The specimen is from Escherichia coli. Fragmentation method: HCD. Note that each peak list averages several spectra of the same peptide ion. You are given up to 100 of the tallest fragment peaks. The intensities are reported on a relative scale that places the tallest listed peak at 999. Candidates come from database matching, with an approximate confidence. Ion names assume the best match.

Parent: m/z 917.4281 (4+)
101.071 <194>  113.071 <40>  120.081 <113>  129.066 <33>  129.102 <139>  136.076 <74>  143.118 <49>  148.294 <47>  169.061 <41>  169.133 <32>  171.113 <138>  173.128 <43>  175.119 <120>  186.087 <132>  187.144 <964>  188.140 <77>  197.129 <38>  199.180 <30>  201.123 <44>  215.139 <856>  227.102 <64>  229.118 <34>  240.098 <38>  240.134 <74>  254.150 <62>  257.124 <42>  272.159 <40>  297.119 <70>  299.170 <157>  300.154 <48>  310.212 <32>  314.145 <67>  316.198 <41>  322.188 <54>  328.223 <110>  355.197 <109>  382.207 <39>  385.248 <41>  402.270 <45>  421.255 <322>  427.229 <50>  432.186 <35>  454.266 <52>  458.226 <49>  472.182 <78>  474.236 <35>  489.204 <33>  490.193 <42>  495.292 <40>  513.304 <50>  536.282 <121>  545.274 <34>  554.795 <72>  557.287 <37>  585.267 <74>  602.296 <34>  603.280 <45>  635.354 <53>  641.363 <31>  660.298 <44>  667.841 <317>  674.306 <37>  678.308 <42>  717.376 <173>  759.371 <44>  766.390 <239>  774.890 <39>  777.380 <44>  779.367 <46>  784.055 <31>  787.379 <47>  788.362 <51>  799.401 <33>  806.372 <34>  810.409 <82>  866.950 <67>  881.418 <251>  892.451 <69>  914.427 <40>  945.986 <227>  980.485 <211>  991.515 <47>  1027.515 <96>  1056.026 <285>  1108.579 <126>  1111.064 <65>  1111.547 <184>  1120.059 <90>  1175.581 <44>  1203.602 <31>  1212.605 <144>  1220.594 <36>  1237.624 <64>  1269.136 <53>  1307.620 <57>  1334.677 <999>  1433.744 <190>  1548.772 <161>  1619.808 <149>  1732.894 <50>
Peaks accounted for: 175.119 (y1 +R) | 322.188 (y2 +F) | 421.255 (y3 +V) | 536.282 (y4 +D) | 779.367 (y6 +QD) | 892.451 (y7 +I) | 991.515 (y8 +V) | 1220.594 (y10 +ND) | 1307.620 (y11 +S) | 171.113 (b2 +IG) | 240.134 (b3-H2O) | 143.118 (a2) | 101.071 (immonium Q) | 120.081 (immonium F) | 136.076 (immonium Y)
Sequence: IGSLGMDVYEN[Deamidated]ERDLFFEDKSNDVIQDDVFR 85%; or IGSLGMDVYENERDLFFEDKSN[Deamidated]DVIQDDVFR 5%
Formula: C160H240N40O57S; Monoisotopic mass: 3665.6832 Da; Matched intensity: 14%; Protein: D-lactate dehydrogenase (ldhA, P52643); Residues: 252-282; Protein's organism: Escherichia coli